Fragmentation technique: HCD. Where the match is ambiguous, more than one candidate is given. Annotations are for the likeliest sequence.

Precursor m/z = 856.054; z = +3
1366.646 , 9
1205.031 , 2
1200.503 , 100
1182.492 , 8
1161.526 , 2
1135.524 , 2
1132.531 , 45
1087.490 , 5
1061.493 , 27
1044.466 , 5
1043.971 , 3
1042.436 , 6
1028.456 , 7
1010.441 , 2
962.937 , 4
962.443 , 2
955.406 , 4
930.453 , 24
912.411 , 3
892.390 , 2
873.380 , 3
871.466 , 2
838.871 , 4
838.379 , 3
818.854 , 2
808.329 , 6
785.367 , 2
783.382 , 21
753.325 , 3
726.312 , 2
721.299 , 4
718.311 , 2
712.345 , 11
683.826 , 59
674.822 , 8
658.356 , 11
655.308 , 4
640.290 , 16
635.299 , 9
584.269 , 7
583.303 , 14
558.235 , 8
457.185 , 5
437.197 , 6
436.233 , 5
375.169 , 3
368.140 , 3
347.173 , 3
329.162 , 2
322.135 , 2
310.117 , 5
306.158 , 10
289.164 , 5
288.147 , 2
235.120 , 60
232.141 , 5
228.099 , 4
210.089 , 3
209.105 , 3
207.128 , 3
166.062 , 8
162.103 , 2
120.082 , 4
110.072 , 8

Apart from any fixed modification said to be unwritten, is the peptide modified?
No, none to report.

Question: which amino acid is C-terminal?
It is arginine (R).

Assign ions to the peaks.
y_2 +GR: 232.141
y_3 +G: 289.164
y_4 +F: 436.233
y_5 +F: 583.303
y_6 +E: 712.345
y_7 +A: 783.382
y_8 +F: 930.453
y_9 +M: 1061.493
y_10 +A: 1132.531
y_11++ +H: 635.299
y_12 +P: 1366.646
y_12++: 683.826
y_15++ +HGD: 838.379
y_17++ +TF: 962.443
y_18++ +Y: 1043.971
y_19++ +S: 1087.490
b_9: 1028.456
b_11 +GD: 1200.503
b_14++ +PHA: 753.325
b_15++ +M: 818.854
b_16++ +F: 892.390
y_9-NH3: 1044.466
y_12-H2O++: 674.822
b_3-H2O: 228.099
b_4-H2O: 375.169
b_7-H2O: 726.312
b_8-H2O: 873.380
b_9-H2O: 1010.441
b_11-H2O: 1182.492
internal HA: 209.105
internal PH: 235.120
internal PHA: 306.158
internal HGD: 310.117
internal PHAM: 437.197
internal FHGD: 457.185
internal PHAMF: 584.269
internal PHAMFA: 655.308
imm(H): 110.072
imm(F): 120.082
y_17++ iso1: 962.937

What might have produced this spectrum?
GTSFSYTFHGDPHAMFAEFFGGR [0.99]

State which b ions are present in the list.
b9, b11, b14, b15 and b16.

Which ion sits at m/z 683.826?
The signal at m/z 683.826 corresponds to y_12++, namely the last 12 residues (PHAMFAEFFGGR), charge 2+.

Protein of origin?
DnaJ homolog subfamily B member 1 (DNAJB1, P25685), residues 87 to 109.

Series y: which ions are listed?
y2, y3, y4, y5, y6, y7, y8, y9, y10, y11, y12, y15, y17, y18 and y19.